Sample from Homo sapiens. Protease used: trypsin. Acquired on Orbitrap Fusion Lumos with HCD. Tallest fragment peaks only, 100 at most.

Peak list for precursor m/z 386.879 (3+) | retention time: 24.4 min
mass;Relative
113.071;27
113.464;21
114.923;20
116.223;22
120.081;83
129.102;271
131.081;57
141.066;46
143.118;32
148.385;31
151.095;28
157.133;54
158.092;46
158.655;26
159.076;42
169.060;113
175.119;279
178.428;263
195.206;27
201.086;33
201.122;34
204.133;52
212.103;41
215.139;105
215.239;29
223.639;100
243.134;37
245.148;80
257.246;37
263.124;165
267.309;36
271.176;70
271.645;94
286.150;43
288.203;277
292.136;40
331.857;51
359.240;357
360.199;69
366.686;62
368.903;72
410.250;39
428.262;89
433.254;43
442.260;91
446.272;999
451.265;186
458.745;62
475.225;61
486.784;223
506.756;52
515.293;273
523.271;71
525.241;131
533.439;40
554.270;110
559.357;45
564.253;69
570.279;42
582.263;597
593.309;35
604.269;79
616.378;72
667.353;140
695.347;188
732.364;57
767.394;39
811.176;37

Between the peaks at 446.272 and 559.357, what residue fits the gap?
The spacing comes out at 113.085. That corresponds to leucine or isoleucine (L/I), residue mass 113.084.

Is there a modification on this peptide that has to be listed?
No.

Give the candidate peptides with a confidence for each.
EGAERGLSAIR
Confidence: 99%
Other contenders: none

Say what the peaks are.
y1 175.119; y2 288.203; y3 359.240; y4 446.272; y4++ 223.639; y5 559.357; y6 616.378; y8++ 451.265; y9++ 486.784; y10++ 515.293; y1-NH3 158.092; y2-NH3 271.176; y4-H2O 428.262; y8-H2O++ 442.260; b2-H2O 169.060; b5-H2O 525.241; b5-H2O++ 263.124; b6-H2O 582.263; b7-H2O 695.347; a2 159.076; int(AE) 201.086; int(LS) 201.122; int(ER) 286.150

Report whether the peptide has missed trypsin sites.
1 skipped, after R5.

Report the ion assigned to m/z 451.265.
m/z 451.265 corresponds to y8++, i.e. the last 8 residues (ERGLSAIR), charge 2+.

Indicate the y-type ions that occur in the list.
y1, y2, y3, y4, y5, y6, y8, y9 and y10.

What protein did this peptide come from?
Apolipoprotein E (APOE, P02649), residues 186 to 196.